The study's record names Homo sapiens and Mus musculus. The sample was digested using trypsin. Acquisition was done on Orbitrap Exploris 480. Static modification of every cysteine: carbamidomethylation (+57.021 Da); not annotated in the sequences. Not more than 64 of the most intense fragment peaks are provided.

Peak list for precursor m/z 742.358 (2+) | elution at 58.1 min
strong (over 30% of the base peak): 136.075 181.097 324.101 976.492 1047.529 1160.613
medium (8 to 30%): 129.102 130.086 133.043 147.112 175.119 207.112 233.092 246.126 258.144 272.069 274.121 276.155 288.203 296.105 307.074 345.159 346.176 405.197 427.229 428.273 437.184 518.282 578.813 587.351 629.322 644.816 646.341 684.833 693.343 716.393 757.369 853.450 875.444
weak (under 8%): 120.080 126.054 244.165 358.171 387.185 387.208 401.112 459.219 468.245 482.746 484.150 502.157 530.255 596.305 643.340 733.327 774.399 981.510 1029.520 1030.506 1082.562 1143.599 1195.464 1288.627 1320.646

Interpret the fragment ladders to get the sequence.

Neutral mass 1482.701 Da (precursor m/z 742.358, 2+).

Take water plus a proton (19.018) as the start and read the y series from the C-terminus:
y1 147.112: +128.094 = K
y2 276.155: +129.043 = E
y3 405.197: +129.042 = E
y4 518.282: +113.085 = L/I
y5 646.341: +128.059 = Q
y6 774.399: +128.058 = Q
y7 875.444: +101.045 = T
y8 976.492: +101.048 = T
y9 1047.529: +71.037 = A
y10 1160.613: +113.084 = L/I
y11 1320.646: +160.033 = C(+57.02)
Remaining mass between the last y ion and MH+: 163.06 = Y

We read the b series from the N-terminus, starting from a proton (1.007):
b2 324.101: +323.094 = a gap that may be C(+57.02) + Y (this step gives no order)
b3 437.184: +113.083 = L/I

YCLATTQQLEEK, calculated mass 1482.702 Da, is the peptide that was matched. Note that the steps do not separate L from I.

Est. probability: 99%
Fragment assignments:
- y1-H2O, 129.102
- y1-NH3, 130.086
- imm C(cam), 133.043
- imm Y, 136.075
- y1, 147.112
- int(CL-CO), 246.126
- y2-H2O, 258.144
- int(CL), 274.121
- y2, 276.155
- a2, 296.105
- b2, 324.101
- int(CLA), 345.159
- int(TQQ), 358.171
- y3-H2O, 387.185
- y3, 405.197
- b3, 437.184
- int(TTQQ), 459.219
- y4, 518.282
- y5, 646.341
- y6-NH3, 757.369
- y6, 774.399
- y7, 875.444
- y8, 976.492
- y9-H2O, 1029.520
- y9-NH3, 1030.506
- y9, 1047.529
- y10, 1160.613
- y11, 1320.646